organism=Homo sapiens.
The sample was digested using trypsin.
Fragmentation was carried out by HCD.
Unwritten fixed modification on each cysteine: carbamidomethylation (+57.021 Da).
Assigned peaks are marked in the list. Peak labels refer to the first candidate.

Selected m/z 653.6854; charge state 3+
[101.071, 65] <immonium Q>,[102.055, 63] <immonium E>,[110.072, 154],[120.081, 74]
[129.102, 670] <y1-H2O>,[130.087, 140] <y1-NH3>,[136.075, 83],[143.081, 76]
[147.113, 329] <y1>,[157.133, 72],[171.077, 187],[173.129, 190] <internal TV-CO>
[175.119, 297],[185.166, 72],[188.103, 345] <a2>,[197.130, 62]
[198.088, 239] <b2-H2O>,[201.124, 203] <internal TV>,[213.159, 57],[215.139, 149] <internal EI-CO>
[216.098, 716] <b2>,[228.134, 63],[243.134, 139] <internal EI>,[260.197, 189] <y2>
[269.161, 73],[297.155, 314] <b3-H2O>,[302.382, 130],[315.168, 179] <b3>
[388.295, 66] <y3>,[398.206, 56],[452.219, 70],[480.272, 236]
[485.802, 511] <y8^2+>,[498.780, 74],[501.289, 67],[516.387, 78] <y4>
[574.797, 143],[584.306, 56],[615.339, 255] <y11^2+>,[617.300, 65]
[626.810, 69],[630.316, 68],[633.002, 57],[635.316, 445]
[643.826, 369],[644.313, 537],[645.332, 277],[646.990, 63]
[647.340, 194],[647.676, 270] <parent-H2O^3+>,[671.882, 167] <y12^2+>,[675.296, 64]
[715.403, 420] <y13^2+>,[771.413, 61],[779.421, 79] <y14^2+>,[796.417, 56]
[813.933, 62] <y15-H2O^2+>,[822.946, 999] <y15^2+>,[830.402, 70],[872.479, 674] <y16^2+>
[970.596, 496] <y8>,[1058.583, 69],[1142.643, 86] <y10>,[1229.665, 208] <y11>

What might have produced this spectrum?
  NTVSQSISGDPEIDKKIK, probability 99%